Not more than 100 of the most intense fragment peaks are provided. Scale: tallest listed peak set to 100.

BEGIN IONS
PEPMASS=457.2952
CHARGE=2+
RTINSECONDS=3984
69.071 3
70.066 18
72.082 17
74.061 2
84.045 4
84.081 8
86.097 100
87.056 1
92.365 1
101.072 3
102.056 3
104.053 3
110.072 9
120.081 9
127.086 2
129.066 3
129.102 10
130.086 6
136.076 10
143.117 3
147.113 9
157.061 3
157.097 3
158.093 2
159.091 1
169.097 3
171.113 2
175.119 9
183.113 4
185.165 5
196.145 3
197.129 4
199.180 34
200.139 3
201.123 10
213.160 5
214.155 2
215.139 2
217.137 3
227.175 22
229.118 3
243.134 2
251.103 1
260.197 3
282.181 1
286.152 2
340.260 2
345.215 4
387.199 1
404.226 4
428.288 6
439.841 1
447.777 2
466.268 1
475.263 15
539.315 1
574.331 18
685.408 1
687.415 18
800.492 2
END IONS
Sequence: ILIVATGAR - high, 99%
Modified residues: none; Molecular formula: C41H76N12O11; Error: +0.2 ppm; Share of listed intensity explained: 62%; Bond coverage: 6 of 8; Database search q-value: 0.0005; Observed mass: 912.576 Da; Stretches of unproven order: T6-A8
Fragment annotation: imm(L/I) = 86.097, a2 = 199.180, b2 = 227.175, y6 = 574.331, y7 = 687.415, imm(V) = 72.082, y5 = 475.263, y1 = 175.119, int. IV-CO = 185.165, int. IV = 213.160, y4 = 404.226, int. VA-CO = 143.117, int. GA = 129.066, int. GA-CO = 101.072, int. VA = 171.113, y8 = 800.492, y1-NH3 = 158.093, imm(T) = 74.061, y3-NH3 = 286.152, b3 = 340.260, y4-NH3 = 387.199

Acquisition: The sample is from Glycine max. Soybean seeds were inoculated with the rhizobacteria Rhizobium sp. SL42, Hydrogenophaga sp. SL48, or both, with or without Bradyrhizobium japonicum, and grown under optimal or 150 mM NaCl conditions. Leaf proteomes were compared between inoculated and control plants to study growth promotion and salt stress responses. Experimental condition: material: leaf; setting: growth chamber, vermiculite; time: 28 days after planting. Protease used: trypsin. Acquired on Q Exactive HF.